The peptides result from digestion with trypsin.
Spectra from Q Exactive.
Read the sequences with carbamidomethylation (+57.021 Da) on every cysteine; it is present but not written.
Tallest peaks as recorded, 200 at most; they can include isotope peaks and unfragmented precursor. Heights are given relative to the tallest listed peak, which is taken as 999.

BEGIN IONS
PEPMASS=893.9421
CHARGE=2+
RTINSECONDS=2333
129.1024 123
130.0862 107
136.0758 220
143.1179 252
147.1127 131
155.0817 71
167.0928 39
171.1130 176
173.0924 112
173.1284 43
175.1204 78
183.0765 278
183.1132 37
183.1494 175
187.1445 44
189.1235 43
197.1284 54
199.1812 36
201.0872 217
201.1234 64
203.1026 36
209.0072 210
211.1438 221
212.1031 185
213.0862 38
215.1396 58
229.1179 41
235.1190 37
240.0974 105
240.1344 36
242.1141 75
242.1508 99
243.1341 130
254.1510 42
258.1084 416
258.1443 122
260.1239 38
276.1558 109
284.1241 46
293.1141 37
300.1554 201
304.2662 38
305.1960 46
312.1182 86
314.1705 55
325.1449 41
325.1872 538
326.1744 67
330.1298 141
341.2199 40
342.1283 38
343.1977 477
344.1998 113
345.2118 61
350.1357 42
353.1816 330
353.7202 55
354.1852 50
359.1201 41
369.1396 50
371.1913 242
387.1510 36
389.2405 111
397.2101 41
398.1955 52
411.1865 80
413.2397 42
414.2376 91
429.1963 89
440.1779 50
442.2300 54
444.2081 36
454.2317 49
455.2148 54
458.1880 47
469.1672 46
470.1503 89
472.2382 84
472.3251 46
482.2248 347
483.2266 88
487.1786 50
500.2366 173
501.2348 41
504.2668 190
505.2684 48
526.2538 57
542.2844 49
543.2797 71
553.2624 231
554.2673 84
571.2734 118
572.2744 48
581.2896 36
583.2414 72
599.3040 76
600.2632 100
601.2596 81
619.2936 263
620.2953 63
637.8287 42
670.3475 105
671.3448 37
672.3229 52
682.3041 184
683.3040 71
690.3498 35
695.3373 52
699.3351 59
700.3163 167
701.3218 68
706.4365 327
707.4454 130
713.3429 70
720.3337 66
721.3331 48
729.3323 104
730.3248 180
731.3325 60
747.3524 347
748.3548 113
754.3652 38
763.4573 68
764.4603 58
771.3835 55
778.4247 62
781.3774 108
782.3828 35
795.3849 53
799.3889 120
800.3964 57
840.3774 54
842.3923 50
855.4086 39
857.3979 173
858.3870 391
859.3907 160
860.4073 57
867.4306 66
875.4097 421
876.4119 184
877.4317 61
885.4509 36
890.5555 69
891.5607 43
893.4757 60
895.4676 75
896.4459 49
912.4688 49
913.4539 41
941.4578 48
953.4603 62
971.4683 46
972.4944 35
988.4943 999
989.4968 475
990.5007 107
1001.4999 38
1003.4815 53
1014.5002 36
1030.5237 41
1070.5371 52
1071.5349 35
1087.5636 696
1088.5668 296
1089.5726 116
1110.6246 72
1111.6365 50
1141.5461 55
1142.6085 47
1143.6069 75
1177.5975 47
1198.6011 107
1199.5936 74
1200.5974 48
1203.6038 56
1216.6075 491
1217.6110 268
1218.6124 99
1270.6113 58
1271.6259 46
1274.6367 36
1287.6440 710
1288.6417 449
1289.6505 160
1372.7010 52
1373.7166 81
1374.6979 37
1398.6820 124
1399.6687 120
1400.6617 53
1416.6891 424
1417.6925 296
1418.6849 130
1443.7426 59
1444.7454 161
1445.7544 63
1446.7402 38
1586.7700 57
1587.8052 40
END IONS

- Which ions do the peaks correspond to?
  147.1127: y(1), 276.1558: y(2), 389.2405: y(3), 504.2668: y(4), 619.2936: y(5), 747.3524: y(6), 875.4097: y(7), 988.4943: y(8), 1087.5636: y(9), 1216.6075: y(10), 1287.6440: y(11), 1416.6891: y(12), 201.0872: b(2), 258.1084: b(3), 371.1913: b(4), 500.2366: b(5), 571.2734: b(6), 700.3163: b(7), 799.3889: b(8), 912.4688: b(9), 129.1024: y(1)-H2O, 130.0862: y(1)-NH3, 258.1443: y(2)-H2O, 730.3248: y(6)-NH3, 857.3979: y(7)-H2O, 858.3870: y(7)-NH3, 971.4683: y(8)-NH3, 1070.5371: y(9)-NH3, 1198.6011: y(10)-H2O, 1270.6113: y(11)-NH3, 1398.6820: y(12)-H2O, 183.0765: b(2)-H2O, 240.0974: b(3)-H2O, 353.1816: b(4)-H2O, 482.2248: b(5)-H2O, 553.2624: b(6)-H2O, 682.3041: b(7)-H2O, 781.3774: b(8)-H2O, 173.0924: a(2), 343.1977: a(4), 472.2382: a(5), 543.2797: a(6), 672.3229: a(7), 771.3835: a(8), 143.1179: int GL-CO, 171.1130: int GL, 201.1234: int EV-CO, 215.1396: int LE-CO, 229.1179: int EV, 242.1508: int LQ, 243.1341: int LE, 300.1554: int GLE, 312.1182: int EAE-H2O, 314.1705: int LEA, 330.1298: int EAE, 341.2199: int VLQ, 359.1201: int QDD, 413.2397: int AEVL, 429.1963: int EAEV, 487.1786: int QQDD, 344.1998: a(4) isotope, 354.1852: b(4)-H2O isotope, 483.2266: b(5)-H2O isotope, 505.2684: y(4) isotope, 554.2673: b(6)-H2O isotope, 572.2744: b(6) isotope, 620.2953: y(5) isotope, 683.3040: b(7)-H2O isotope, 701.3218: b(7) isotope, 731.3325: y(6)-NH3 isotope, 748.3548: y(6) isotope, 782.3828: b(8)-H2O isotope, 800.3964: b(8) isotope, 859.3907: y(7)-NH3 isotope, 876.4119: y(7) isotope, 989.4968: y(8) isotope, 990.5007: y(8) 2nd isotope, 1071.5349: y(9)-NH3 isotope, 1088.5668: y(9) isotope, 1089.5726: y(9) 2nd isotope, 1217.6110: y(10) isotope, 1218.6124: y(10) 2nd isotope, 1271.6259: y(11)-NH3 isotope, 1288.6417: y(11) isotope, 1289.6505: y(11) 2nd isotope, 1417.6925: y(12) isotope, 1418.6849: y(12) 2nd isotope

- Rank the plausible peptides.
  * EAGLEAEVLQQDDIEK (prob. 99%)

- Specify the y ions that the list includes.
  y1, y2, y3, y4, y5, y6, y7, y8, y9, y10, y11 and y12.

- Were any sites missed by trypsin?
  Zero.

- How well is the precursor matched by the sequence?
  The computed m/z is 893.9389; the error is therefore +3.6 ppm.

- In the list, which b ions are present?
  b2, b3, b4, b5, b6, b7, b8 and b9.